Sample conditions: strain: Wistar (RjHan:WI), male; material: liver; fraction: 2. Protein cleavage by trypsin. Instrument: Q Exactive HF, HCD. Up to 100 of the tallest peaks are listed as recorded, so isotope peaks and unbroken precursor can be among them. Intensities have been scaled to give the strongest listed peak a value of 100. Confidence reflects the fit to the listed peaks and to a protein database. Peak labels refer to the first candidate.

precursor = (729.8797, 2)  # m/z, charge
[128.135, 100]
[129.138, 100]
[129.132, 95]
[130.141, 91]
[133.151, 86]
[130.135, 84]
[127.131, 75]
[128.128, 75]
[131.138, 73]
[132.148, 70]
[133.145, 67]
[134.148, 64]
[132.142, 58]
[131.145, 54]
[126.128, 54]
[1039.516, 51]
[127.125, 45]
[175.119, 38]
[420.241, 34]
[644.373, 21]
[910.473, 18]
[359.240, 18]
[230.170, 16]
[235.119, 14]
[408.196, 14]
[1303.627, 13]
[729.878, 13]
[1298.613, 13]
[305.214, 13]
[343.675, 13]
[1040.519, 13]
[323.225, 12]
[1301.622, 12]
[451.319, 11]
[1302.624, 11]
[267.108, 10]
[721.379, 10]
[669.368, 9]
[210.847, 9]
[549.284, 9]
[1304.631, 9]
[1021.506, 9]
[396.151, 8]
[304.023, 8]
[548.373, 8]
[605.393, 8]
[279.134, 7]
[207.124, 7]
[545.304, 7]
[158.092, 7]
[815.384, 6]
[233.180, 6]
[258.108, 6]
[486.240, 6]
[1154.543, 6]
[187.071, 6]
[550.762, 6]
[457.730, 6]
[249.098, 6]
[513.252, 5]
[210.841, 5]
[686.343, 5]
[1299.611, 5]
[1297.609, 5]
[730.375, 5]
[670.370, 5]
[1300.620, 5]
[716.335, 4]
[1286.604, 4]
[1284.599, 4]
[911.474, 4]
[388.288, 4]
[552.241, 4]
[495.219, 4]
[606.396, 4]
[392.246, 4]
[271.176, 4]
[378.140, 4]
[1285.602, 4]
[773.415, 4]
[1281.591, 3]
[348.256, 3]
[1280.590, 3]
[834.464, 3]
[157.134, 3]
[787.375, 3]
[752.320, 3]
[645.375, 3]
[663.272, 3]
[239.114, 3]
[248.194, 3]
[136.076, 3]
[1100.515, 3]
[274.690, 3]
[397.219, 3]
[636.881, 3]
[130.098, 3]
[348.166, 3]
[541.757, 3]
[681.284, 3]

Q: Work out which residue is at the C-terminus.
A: Arginine, i.e. R.

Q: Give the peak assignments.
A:
175.119	y1+ +R
359.240	y3+ +AI
545.304	y5+ +GE
644.373	y6+ +V
773.415	y7+ +E
910.473	y8+ +H
1039.516	y9+ +E
420.241	b1+ +[TMTpro]-N[Deamidated]
549.284	b2+ +E
686.343	b3+ +H
815.384	b4+ +E
457.730	b5++ +V
486.240	b6++ +G
1100.515	b7+ +E
550.762	b7++
158.092	y1-NH3+
271.176	y2-NH3+
1021.506	y9-H2O+
541.757	b7-H2O++
392.246	a1+
729.878	parent++
187.071	int. GE
239.114	int. EH-CO
249.098	int. EH-H2O
258.108	int. GEA
267.108	int. EH
378.140	int. EHE-H2O
396.151	int. EHE
495.219	int. EHEV
305.214	cleaved tag
126.128	tag reporter
127.125	tag reporter
127.131	tag reporter
128.128	tag reporter
128.135	tag reporter
129.132	tag reporter
129.138	tag reporter
130.135	tag reporter
130.141	tag reporter
131.138	tag reporter
131.145	tag reporter
132.142	tag reporter
132.148	tag reporter
133.145	tag reporter
133.151	tag reporter
134.148	tag reporter
645.375	y6+ iso1
730.375	parent++ iso1
911.474	y8+ iso1
1040.519	y9+ iso1

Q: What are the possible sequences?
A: [TMTpro]-N[Deamidated]EHEVGEAIR
Reliability: near certain, 99%
Alternative assignments: none